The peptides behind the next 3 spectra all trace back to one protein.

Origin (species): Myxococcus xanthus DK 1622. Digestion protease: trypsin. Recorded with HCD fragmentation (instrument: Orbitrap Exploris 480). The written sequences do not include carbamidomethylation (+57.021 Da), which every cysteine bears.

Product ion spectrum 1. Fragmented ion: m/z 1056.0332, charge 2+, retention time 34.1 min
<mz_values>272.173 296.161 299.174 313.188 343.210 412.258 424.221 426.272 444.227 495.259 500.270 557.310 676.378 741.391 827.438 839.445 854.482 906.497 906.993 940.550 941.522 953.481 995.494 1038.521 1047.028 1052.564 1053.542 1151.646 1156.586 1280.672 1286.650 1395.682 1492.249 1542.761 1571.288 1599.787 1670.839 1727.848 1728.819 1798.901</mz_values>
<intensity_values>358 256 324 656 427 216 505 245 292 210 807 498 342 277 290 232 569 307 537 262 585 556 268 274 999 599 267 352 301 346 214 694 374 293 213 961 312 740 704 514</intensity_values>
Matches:
* QALAGAGFDEVVNYSFVAPR, 99%
Peaks accounted for:
y2: 272.173
y3: 343.210
y6: 676.378
y7: 839.445
y8: 953.481
y9: 1052.564
y11: 1280.672
y12: 1395.682
y13: 1542.761
y14: 1599.787
y15: 1670.839
y16: 1727.848
y17: 1798.901
b3: 313.188
b3-NH3: 296.161
b5-NH3: 424.221
b6-NH3: 495.259
p-H2O 2+: 1047.028

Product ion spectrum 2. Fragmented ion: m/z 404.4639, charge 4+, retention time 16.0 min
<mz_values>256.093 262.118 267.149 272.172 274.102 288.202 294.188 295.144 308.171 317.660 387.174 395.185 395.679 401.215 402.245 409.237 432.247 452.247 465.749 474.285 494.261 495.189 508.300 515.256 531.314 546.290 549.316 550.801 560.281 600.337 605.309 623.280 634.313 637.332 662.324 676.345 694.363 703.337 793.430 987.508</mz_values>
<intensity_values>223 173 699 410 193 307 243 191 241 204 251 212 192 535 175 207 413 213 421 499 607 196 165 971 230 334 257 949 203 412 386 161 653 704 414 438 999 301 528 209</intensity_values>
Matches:
* AADGTVLGHVGEVHPR, 99%
Peaks accounted for:
y2: 272.172
y4: 508.300
y6: 694.363
y7: 793.430
y8 2+: 465.749
y9: 987.508
y9 2+: 494.261
y10 2+: 550.801
y11 2+: 600.337
y6-H2O: 676.345
internal DGT-H2O: 256.093
internal DGT: 274.102
internal LGH: 308.171

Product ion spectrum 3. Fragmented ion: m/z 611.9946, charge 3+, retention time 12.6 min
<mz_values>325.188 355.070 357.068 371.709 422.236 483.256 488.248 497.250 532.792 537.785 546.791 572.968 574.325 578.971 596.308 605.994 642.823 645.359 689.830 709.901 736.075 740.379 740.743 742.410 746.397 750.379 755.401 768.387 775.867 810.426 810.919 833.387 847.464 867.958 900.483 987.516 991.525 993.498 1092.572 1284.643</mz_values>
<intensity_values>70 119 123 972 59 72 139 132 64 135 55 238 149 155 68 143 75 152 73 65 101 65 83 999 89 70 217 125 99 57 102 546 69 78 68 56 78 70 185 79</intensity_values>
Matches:
* VPQPKPAESGTPAAEQVK, 99%
Peaks accounted for:
y5: 574.325
y6: 645.359
y7: 742.410
y7 2+: 371.709
y9: 900.483
y10: 987.516
y13: 1284.643
y13 2+: 642.823
y15 2+: 755.401
y17 2+: 867.958
y17 3+: 578.971
b3: 325.188
b4: 422.236
b8: 847.464
b10: 991.525
b11: 1092.572
b11 2+: 546.791
y15-H2O 2+: 746.397
y16-H2O 2+: 810.426
y16-NH3 2+: 810.919
b11-H2O 2+: 537.785
p-H2O 3+: 605.994
internal PAAEQV: 596.308

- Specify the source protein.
  Phenylalanine--tRNA ligase beta subunit (pheT, Q1D6D9).

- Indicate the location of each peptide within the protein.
  VPQPKPAESGTPAAEQVK (200-217), QALAGAGFDEVVNYSFVAPR (513-532), AADGTVLGHVGEVHPR (671-686).

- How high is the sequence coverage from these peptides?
  The coverage comes to 54 of 815 residues, or 7%.